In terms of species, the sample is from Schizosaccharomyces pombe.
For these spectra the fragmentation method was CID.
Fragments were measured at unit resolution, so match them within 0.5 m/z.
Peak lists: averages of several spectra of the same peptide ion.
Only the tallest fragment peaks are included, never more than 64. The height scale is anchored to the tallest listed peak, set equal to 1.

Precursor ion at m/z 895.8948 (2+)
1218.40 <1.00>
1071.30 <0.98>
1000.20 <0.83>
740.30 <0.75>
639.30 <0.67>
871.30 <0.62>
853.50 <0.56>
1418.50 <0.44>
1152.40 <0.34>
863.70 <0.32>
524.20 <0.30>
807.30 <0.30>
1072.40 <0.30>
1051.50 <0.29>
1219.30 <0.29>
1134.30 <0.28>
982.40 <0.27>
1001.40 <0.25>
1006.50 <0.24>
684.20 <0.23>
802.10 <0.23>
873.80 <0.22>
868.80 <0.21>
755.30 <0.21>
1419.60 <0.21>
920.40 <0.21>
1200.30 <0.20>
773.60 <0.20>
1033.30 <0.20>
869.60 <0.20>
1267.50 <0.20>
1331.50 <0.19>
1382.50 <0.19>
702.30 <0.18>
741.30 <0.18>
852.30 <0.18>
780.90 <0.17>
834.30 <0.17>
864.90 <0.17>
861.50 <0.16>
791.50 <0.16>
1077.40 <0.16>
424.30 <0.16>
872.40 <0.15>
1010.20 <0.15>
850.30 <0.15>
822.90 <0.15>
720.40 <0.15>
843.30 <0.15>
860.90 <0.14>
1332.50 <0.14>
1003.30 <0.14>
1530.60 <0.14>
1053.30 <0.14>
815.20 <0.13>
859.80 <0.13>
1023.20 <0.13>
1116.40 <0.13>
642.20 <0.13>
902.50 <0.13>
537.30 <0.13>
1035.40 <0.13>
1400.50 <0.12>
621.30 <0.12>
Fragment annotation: [(524.20, "y4"), (639.30, "y5 +D"), (740.30, "y6 +T"), (871.30, "y7 +M"), (1000.20, "y8 +E"), (1071.30, "y9 +A"), (1218.40, "y10 +F"), (1331.50, "y11 +L"), (1418.50, "y12 +S"), (802.10, "y14^2 +AI"), (852.30, "y15^2 +T"), (720.40, "b7"), (791.50, "b8 +A"), (920.40, "b9 +E"), (1051.50, "b10 +M"), (1152.40, "b11 +T"), (1267.50, "b12 +D"), (1382.50, "b13 +D"), (982.40, "y8-H2O"), (1053.30, "y9-H2O"), (1400.50, "y12-H2O"), (702.30, "b7-H2O"), (902.50, "b9-H2O"), (741.30, "y6 13C"), (872.40, "y7 13C"), (1072.40, "y9 13C"), (1219.30, "y10 13C"), (1332.50, "y11 13C"), (1419.60, "y12 13C")]
Putative peptide: STAISLFAEMTDDDM[+15.9949]K (0.99)
Calculated mass: 1789.7750 Da
Explained intensity: 60%
Bond coverage: 12 of 15
From protein: Elongation factor 2 (eft201, O14460)
Location: 72-87
Order not shown by the fragments: A3-I4, D14-K16